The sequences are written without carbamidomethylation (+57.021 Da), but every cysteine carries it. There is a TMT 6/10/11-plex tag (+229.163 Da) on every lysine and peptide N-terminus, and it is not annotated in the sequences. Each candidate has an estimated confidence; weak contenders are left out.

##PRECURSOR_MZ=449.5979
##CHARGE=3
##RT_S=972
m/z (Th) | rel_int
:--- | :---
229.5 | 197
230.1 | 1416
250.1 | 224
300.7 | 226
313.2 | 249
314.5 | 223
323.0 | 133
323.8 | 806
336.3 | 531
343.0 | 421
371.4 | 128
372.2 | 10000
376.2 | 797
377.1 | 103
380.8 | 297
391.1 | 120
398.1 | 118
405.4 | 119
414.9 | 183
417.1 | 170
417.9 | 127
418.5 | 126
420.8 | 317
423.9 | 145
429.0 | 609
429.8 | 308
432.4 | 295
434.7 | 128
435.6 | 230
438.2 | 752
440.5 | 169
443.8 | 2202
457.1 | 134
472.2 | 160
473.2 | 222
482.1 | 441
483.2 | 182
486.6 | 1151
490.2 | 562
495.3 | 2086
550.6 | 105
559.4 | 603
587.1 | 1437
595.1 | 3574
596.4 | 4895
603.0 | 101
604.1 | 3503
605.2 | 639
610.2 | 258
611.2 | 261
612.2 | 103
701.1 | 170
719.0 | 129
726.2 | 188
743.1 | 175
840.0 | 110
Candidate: LREDNNK
P(correct): 99%
Also possible: n/a
PTMs: only the fixed ones; Molecular formula: C51[13C]8H101N15[15N]2O18; Monoisotopic mass: 1345.7720 Da; Bond coverage: 5 of 6; Source protein: Centrosomal protein of 170 kDa (Cep170, Q6A065); Protein's organism: Mus musculus; Measured neutral mass: 1345.772 Da
Marked peaks:
mz,ion
250.1,b2(2+)
343.0,b1
372.2,b4(2+)
376.2,y1
377.1,y1+i
429.0,b5(2+)
443.8,precursor-18(3+)
473.2,y2-17
482.1,b2-17
483.2,b2-17+i
486.6,b6(2+)
490.2,y2
587.1,y3-17
604.1,y3
605.2,y3+i
610.2,b3-18
611.2,b3-17
612.2,b3-17+i

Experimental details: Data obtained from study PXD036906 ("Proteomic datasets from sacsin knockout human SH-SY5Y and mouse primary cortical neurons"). The sample under study is from Mus musculus. Digest: trypsin. Fragmentation method: CID. Fragment m/z values are accurate only to about 0.5.